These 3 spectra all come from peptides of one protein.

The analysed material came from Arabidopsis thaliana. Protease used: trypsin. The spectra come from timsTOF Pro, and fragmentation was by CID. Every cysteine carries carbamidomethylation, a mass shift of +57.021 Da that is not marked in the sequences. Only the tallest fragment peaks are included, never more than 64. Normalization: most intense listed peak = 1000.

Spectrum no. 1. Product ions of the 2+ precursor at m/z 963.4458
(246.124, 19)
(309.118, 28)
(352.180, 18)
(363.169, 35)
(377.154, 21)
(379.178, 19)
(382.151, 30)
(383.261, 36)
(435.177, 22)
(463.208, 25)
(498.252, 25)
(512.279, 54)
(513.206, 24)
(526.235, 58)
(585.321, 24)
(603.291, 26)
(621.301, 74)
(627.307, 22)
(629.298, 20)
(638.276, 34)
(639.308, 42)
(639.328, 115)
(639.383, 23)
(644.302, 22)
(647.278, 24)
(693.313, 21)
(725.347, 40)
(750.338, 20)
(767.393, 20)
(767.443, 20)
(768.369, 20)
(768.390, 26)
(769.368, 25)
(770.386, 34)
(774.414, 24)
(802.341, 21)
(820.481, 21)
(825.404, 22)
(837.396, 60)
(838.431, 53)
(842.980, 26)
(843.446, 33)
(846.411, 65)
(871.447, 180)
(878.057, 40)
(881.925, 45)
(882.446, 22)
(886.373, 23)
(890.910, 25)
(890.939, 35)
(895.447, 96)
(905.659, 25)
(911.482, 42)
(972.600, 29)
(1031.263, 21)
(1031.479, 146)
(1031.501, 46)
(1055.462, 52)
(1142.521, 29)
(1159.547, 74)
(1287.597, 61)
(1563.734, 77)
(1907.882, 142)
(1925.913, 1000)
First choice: FSQYLQQCPFDEHVK
Reliability: 99%
Peak identities:
512.279: y4
627.307: y5
871.447: y7
1031.479: y8
1159.547: y9
1287.597: y10
644.302: y10^2
1563.734: y12
846.411: y13^2
363.169: b3
526.235: b4
639.308: b5
767.393: b6
895.447: b7
1055.462: b8
1142.521: y9-NH3
837.396: y13-H2O^2
621.301: b5-H2O
750.338: b6-NH3
1925.913: p

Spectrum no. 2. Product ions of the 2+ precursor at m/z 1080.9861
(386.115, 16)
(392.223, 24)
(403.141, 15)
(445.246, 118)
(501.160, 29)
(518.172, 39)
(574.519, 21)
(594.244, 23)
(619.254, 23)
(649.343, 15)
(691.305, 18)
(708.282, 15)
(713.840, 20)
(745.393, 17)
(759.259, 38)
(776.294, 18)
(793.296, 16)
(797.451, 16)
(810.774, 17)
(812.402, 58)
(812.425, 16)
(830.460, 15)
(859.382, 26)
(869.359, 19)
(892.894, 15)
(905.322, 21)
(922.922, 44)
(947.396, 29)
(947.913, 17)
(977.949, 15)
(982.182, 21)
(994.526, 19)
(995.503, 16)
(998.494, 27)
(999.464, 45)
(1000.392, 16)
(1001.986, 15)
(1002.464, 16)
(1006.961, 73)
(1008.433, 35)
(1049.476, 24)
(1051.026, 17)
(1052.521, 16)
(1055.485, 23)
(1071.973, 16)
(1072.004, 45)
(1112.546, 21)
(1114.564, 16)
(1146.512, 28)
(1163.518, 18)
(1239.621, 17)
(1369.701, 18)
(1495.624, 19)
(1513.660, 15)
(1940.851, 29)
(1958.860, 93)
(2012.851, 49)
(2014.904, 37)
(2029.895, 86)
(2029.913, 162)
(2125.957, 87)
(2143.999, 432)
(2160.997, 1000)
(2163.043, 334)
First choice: QNCDQFEKLGEYGFQNAL
Reliability: 99%
Peak identities:
445.246: y4
649.343: y6
812.402: y7
1239.621: y11
403.141: b3
518.172: b4
793.296: b6
1163.518: b9
922.922: b15^2
1958.860: b16
2029.895: b17
2014.904: y17-H2O
1008.433: y17-NH3^2
386.115: b3-NH3
905.322: b7-NH3
1146.512: b9-NH3
1495.624: b12-NH3
1940.851: b16-H2O
2012.851: b17-NH3
1071.973: p-H2O^2
2160.997: p

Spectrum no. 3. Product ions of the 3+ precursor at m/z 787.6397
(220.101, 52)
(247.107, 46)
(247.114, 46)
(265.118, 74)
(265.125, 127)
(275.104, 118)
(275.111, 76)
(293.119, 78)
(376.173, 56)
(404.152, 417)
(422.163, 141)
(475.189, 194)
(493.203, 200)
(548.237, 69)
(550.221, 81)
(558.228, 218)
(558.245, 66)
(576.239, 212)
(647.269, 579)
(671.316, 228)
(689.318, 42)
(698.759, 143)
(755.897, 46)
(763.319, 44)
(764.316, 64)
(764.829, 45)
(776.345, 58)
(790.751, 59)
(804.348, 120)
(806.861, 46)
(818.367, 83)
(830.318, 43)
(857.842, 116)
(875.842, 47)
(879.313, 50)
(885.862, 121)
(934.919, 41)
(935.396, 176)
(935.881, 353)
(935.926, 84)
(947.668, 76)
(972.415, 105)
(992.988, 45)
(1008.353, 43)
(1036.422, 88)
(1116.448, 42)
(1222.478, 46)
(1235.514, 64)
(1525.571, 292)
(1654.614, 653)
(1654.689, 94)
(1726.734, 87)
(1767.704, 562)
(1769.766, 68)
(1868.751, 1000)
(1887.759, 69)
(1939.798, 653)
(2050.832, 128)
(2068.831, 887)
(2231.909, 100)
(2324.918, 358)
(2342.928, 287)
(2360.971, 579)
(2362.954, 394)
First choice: EYEATLEECCAKDDPHACY
Reliability: 99%
Peak identities:
550.221: y4
647.269: y5
698.759: y11^2
1525.571: y12
1654.614: y13
1767.704: y14
1868.751: y15
1939.798: y16
2068.831: y17
2231.909: y18
1116.448: y18^2
293.119: b2
422.163: b3
493.203: b4
857.842: b14^2
875.842: y14-NH3^2
2050.832: y17-H2O
275.104: b2-H2O
404.152: b3-H2O
475.189: b4-H2O
576.239: b5-H2O
689.318: b6-H2O
818.367: b7-H2O
265.118: a2

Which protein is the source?
Albumin (ALB, P02769, Bos taurus).

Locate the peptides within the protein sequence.
FSQYLQQCPFDEHVK (51-65), EYEATLEECCAKDDPHACY (375-393), QNCDQFEKLGEYGFQNAL (413-430).

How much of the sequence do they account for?
The peptides include 52 of the 607 residues of the protein (9%).